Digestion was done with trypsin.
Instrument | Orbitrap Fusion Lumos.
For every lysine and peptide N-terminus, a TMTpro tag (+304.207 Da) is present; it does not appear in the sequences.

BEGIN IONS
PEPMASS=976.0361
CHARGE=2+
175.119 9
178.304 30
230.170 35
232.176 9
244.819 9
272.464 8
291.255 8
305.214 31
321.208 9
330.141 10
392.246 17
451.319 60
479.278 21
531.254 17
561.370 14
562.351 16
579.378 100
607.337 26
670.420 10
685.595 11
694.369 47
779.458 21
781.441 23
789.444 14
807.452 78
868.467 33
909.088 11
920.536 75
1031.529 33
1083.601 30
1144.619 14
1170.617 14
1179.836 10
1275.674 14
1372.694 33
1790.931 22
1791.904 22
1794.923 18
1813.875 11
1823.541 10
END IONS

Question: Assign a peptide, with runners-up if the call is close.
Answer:
1. SSQSLLYSSN(deam)QK	0.99

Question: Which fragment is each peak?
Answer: {"cleaved tag": 305.214, "b1": 392.246, "y1": 451.319, "b2": 479.278, "y2-H2O": 561.370, "y2-NH3": 562.351, "y2": 579.378, "b3": 607.337, "b4": 694.369, "a5": 779.458, "y4": 781.441, "b5-H2O": 789.444, "b5": 807.452, "y5": 868.467, "b6": 920.536, "y6": 1031.529, "b7": 1083.601, "y7": 1144.619, "b10": 1372.694}